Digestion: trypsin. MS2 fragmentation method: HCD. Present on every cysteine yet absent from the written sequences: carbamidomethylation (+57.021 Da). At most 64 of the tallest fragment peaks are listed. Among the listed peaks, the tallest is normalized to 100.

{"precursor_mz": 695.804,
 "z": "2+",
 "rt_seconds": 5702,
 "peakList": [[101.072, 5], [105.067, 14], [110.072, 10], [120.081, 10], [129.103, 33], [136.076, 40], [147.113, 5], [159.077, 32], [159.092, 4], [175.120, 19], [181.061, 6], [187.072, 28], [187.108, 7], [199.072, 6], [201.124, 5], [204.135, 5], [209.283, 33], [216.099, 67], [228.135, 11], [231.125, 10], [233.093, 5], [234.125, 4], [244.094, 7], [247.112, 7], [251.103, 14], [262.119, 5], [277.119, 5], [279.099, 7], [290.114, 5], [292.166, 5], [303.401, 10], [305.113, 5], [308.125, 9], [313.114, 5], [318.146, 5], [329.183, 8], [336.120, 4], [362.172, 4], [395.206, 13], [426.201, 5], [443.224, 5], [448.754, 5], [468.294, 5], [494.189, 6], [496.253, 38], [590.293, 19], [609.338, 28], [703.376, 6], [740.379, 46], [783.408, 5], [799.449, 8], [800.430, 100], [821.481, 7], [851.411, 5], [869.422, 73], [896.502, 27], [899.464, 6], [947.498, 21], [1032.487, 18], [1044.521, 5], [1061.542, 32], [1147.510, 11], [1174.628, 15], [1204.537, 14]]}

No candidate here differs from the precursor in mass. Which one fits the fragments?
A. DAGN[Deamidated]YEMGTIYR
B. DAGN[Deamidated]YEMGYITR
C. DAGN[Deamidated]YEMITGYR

C, which is DAGN[Deamidated]YEMITGYR. b and y ion matches: 9 for A, 9 for B and 11 for C.

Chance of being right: 99%
Interpreted peaks: 136.076 is immonium Y, 159.077 is a2, 175.120 is y1, 187.072 is b2, 216.099 is a3, 244.094 is b3, 251.103 is int(N[Deamidated]Y-CO), 279.099 is int(N[Deamidated]Y), 336.120 is int(GN[Deamidated]Y), 395.206 is y3, 496.253 is y4, 609.338 is y5, 740.379 is y6, 851.411 is y7-H2O, 869.422 is y7, 1032.487 is y8, 1147.510 is y9, 1204.537 is y10